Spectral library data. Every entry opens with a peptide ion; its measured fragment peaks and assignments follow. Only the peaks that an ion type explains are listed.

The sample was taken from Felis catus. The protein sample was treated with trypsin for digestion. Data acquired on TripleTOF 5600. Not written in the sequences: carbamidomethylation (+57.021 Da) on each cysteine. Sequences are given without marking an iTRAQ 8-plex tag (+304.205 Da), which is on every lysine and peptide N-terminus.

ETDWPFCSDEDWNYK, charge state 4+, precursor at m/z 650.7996
136.075 21 imm(Y)
159.091 100 imm(W)
406.258 5 a1
434.251 38 b1
451.315 83 y1
517.289 5 b2-H2O
535.313 8 b2
614.375 26 y2
711.394 9 y3-NH3
728.425 7 y3
808.412 19 a4
836.413 33 b4
1080.545 6 b6
Match confidence: confident, 99%

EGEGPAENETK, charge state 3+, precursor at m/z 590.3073
141.101 6 internal-PA-CO
169.097 6 internal-PA
187.071 5 internal-GE
226.080 6 internal-EN-H2O
244.092 8 internal-EN
298.137 7 internal-PAE
305.212 12 tag ion
406.255 6 a1
434.255 45 b1
434.287 5 y1-NH3
451.316 37 y1
473.265 6 b2-H2O
491.271 24 b2
552.366 36 y2
592.322 15 a3
620.326 28 b3
659.328 25 b4-H2O
663.394 12 y3-H2O
677.337 100 b4
681.406 11 y3
774.403 5 b5
795.461 12 y4
817.434 13 a6
827.429 5 b6-H2O
845.446 18 b6
907.473 8 y5-NH3
946.480 6 a7
974.456 13 b7
978.507 8 y6-NH3
1088.504 9 b8
Match confidence: confident, 99%